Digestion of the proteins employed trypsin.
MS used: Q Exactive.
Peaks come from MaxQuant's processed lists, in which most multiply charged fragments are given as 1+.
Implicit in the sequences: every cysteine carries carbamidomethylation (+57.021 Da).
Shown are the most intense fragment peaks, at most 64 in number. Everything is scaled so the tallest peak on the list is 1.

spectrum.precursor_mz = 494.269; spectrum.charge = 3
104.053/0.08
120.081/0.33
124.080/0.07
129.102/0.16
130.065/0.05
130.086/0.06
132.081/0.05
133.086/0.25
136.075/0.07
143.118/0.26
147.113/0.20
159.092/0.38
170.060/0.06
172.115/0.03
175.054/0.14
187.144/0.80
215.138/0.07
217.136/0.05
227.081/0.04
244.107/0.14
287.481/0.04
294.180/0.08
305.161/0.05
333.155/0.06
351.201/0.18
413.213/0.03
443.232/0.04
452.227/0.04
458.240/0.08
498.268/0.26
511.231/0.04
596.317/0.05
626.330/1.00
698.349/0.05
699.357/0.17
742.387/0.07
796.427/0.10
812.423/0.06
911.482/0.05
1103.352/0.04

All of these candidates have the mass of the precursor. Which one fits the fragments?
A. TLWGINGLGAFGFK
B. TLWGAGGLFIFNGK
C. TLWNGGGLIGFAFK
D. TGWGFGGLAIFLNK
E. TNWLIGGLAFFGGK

A (TLWGINGLGAFGFK). b and y ions that find a matching peak: 9 for A, 3 for B, 3 for C, 1 for D and 4 for E.

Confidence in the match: near certain
Interpreted peaks: 120.081 (immonium F), 129.102 (y1-H2O), 130.086 (y1-NH3), 147.113 (y1), 159.092 (immonium W), 187.144 (a2), 215.138 (b2), 244.107 (internal WG), 294.180 (y2), 333.155 (internal GAFG), 351.201 (y3), 458.240 (b4), 498.268 (y4), 626.330 (y6), 742.387 (b7), 796.427 (y8)